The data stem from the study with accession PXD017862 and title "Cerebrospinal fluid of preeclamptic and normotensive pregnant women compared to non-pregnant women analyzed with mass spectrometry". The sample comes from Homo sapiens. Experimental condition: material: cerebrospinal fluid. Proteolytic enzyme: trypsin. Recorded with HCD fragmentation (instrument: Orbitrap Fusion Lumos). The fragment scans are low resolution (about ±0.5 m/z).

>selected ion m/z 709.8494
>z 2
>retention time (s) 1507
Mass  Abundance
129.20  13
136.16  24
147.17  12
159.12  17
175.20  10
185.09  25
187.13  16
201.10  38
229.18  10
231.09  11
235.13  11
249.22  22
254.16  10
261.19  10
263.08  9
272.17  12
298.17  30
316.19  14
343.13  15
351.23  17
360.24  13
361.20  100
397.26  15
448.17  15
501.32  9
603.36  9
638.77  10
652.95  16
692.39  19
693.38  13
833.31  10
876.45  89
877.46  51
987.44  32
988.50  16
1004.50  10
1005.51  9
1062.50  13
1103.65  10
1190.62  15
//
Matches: {"Q[Deamidated]VADQMWQAGKR": "50%", "AENQVNVTC[Carbamidomethyl]QVR via the M+1 peak": "5%"}
Observed mass: 1417.684 Da
Marked peaks (first sequence): {"159.12": "W immonium", "175.20": "y1", "201.10": "a2", "229.18": "b2", "272.17": "a3", "343.13": "y3-NH3", "360.24": "y3", "397.26": "b4-H2O", "876.45": "y7", "877.46": "y7 isotope", "987.44": "y8-NH3", "1004.50": "y8", "1190.62": "y10"}